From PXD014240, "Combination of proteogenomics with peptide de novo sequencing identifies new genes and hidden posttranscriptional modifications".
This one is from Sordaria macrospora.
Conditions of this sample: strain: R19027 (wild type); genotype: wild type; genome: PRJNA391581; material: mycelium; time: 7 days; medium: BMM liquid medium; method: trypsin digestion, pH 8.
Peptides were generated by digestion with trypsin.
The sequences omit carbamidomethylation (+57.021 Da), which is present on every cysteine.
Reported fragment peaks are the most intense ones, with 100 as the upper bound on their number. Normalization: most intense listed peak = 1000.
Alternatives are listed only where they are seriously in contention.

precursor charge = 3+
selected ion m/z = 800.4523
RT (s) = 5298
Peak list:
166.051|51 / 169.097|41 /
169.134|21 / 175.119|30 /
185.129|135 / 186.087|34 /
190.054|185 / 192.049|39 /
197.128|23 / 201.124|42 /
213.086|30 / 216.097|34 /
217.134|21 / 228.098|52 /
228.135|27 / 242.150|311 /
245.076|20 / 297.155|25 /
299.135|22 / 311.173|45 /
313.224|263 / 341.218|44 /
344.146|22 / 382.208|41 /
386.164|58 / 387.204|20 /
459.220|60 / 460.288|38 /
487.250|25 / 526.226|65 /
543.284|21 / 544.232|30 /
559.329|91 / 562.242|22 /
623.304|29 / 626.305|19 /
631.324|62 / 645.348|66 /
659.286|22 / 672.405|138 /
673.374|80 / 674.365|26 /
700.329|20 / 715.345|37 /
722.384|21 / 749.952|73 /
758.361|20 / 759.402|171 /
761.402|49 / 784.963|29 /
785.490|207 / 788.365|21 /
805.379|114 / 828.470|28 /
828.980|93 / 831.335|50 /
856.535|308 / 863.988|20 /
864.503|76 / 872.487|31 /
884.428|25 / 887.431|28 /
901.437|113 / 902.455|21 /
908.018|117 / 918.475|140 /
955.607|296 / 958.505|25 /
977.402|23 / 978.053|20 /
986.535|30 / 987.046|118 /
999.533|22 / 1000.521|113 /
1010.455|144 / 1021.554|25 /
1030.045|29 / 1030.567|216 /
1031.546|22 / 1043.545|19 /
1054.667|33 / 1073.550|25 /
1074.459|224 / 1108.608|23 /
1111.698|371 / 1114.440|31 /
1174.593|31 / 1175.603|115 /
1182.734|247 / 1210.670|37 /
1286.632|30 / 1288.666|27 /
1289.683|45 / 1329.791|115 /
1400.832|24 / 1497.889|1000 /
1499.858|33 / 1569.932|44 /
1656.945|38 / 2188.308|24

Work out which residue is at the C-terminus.
Lysine (K).

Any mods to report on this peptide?
Modifications to report: none.

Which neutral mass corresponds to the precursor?
It comes to 2398.335 Da, via (m/z − 1.00728) × 3.

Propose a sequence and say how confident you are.
LAGVSGTSASAPAFAGVVALLNAARK
Assignment confidence: 0.99

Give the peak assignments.
1497.889 is y15; 1111.698 is y11; 242.150 is b3; 856.535 is y8; 955.607 is y9; 313.224 is a4; 1182.734 is y12; 785.490 is y7; 672.405 is y6; 185.129 is b2; 1329.791 is y13; 559.329 is y5; 341.218 is b4; 169.097 is int. AP; 186.087 is int. NA; 1054.667 is y10; 986.535 is y21^2; 784.963 is y16^2; 828.470 is y17^2; 228.135 is int. LN; 1288.666 is b15; 1021.554 is y22-NH3^2; 1400.832 is y14; 902.455 is b11; 978.053 is y21-NH3^2; 863.988 is y18^2; 387.204 is int. APAF

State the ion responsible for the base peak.
Peak m/z 1497.889 -> y15: the last 15 residues (PAFAGVVALLNAARK), charge 1+.

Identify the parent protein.
tripeptidyl-peptidase II (SMACR_08129, A0A8S8ZGP7), residues 485 to 510.